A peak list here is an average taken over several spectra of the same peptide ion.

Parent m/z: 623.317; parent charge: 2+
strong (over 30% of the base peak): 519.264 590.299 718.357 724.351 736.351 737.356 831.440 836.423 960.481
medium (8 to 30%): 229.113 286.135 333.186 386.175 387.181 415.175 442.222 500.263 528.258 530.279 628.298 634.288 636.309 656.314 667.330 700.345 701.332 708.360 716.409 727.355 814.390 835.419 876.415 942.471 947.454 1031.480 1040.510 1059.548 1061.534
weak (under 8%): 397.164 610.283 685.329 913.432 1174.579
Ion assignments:
831.440: y6
960.481: y7
718.357: y5
590.299: y4
519.264: y3
415.175: b4
1059.548: y8
701.332: y5-NH3
333.186: y2
727.355: b7
286.135: b3
942.471: y7-H2O
528.258: b5
387.181: a4
229.113: int VE
530.279: y8^2
442.222: int ELQA
656.314: b6
386.175: int QAW
500.263: a5
1174.579: y9
397.164: b4-H2O
913.432: b8
Likeliest peptide: ADVELQAWWK - firm
Modified residues: none; Chemical formula: C59H84N14O16; Intensity explained: 60%; Cleavages seen: 8 of 9

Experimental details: The sample originates from Zea mays. The data were collected using CID fragmentation.